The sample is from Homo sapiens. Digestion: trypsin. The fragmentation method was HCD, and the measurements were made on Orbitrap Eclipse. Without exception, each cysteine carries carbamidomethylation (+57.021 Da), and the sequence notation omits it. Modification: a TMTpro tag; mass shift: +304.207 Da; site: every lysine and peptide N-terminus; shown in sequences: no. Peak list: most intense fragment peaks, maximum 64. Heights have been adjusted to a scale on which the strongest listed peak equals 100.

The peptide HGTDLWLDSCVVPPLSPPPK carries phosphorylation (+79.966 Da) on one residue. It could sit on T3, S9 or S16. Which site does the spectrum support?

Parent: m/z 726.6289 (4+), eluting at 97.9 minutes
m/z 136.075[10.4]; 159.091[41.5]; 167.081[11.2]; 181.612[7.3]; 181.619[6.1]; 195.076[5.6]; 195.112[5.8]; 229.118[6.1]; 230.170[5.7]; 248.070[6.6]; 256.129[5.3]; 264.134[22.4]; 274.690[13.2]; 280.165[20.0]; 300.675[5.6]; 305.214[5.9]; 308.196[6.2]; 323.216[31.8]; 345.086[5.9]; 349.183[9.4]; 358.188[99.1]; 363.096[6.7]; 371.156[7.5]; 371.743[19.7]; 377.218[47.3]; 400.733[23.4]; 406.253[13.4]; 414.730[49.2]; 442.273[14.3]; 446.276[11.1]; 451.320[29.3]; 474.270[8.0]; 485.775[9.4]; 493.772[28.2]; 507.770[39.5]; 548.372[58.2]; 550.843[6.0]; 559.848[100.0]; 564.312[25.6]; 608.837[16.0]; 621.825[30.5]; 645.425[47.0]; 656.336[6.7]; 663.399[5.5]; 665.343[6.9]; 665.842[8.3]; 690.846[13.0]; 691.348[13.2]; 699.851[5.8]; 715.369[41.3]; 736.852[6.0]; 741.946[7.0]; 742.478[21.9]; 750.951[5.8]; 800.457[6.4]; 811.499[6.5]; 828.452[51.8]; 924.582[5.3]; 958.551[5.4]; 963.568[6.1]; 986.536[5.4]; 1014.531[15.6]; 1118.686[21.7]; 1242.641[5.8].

It is S16, and not S9, that fits y8++ at 608.837 and b9++ at 665.343. With the modification on S16 there is a fit to b4++ at 358.188, b5++ at 414.730 and b5 at 828.452; with it on T3 there is not. It sits on S16: HGTDLWLDSCVVPPLS(ph)PPPK.

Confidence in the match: 99%
Assignments: y1 451.320, y2 548.372, y2++ 274.690, y3 645.425, y3++ 323.216, y4 742.478, y4++ 371.743, y8++ 608.837, b1 442.273, b3++ 300.675, b4 715.369, b4++ 358.188, b5 828.452, b5++ 414.730, b6 1014.531, b6++ 507.770, b7++ 564.312, b8 1242.641, b8++ 621.825, b9++ 665.343, y5-H3PO4 811.499, y5-H3PO4++ 406.253, y6-H3PO4 924.582, y8-H3PO4 1118.686, y8-H3PO4++ 559.848, b4-H2O++ 349.183, b9-H2O++ 656.336, a5 800.457, a6 986.536, int. PP 195.112, int. DL 229.118, int. SC 248.070, int. PPL 308.196, int. DSC-H2O 345.086, int. DSC 363.096, Imm-W 159.091, tag ion 305.214, b9++ M+1 665.842